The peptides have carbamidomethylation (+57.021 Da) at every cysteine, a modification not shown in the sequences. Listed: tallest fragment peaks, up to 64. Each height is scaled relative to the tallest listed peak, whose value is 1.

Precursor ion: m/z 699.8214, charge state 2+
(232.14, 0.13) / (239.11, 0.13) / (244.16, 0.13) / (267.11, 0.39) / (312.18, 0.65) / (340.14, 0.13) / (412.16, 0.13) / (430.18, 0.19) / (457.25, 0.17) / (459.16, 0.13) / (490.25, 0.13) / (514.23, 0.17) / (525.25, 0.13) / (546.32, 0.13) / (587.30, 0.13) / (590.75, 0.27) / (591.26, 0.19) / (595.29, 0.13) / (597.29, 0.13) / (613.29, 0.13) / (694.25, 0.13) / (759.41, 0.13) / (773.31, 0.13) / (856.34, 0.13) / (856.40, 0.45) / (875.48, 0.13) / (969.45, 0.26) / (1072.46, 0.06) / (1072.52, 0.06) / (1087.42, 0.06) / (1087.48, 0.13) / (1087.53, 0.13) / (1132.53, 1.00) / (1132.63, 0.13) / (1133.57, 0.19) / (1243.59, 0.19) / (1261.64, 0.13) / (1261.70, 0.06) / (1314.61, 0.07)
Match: HEYIENVSDHR
Assignment confidence: secure, 98%
PTMs: none; Monoisotopic mass: 1397.6324 Da; Error: -3.0 ppm; Bonds covered: 5 of 10; Observed mass: 1397.628 Da
Labelled peaks:
239.11,a2
267.11,b2
312.18,y2
412.16,b3-H2O
430.18,b3
514.23,y4
525.25,b4-H2O
595.29,y5-H2O
856.40,y7
1087.48,b9
1132.53,y9
1243.59,y10-H2O

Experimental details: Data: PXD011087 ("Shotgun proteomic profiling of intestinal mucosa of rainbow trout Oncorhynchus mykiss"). Biological source: Oncorhynchus mykiss. Conditions of this sample: material: posterior intestinal mucosa; treatment: Yersinia ruckeri biotype 1 (CSF007-82) bath exposure; time: 3 days post exposure; extract: FASP tryptic digest. Digest: trypsin. Measured on TripleTOF 5600.